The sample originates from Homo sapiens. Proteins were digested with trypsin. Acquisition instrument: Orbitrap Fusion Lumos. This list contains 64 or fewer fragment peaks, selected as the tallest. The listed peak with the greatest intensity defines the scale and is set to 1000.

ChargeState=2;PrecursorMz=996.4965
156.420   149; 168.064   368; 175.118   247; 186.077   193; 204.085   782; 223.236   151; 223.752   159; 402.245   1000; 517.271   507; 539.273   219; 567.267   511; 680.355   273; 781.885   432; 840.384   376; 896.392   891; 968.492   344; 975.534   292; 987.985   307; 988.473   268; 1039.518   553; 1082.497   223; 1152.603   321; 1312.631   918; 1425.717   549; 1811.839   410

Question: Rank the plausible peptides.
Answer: INMAHLC[Carbamidomethyl]IAGSHAVN[Deamidated]GVAR (98%)

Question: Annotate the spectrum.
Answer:
- y1, 175.118
- y4, 402.245
- y5, 517.271
- a5, 539.273
- b5, 567.267
- b6, 680.355
- y15^2+, 781.885
- b7, 840.384
- y10, 968.492
- p-NH3^2+, 987.985
- y11, 1039.518
- y12, 1152.603
- y13, 1312.631
- y14, 1425.717

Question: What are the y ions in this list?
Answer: y1, y4, y5, y10, y11, y12, y13, y14 and y15.

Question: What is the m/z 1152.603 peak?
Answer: At m/z 1152.603 the ion is y12, which denotes the last 12 residues (IAGSHAVNGVAR), charge 1+.

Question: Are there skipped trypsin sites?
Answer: No missed sites.

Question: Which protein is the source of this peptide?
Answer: Glycogen phosphorylase, muscle form (PYGM, P11217), residues 440 to 458 (not unique: other genes encoding it, 1).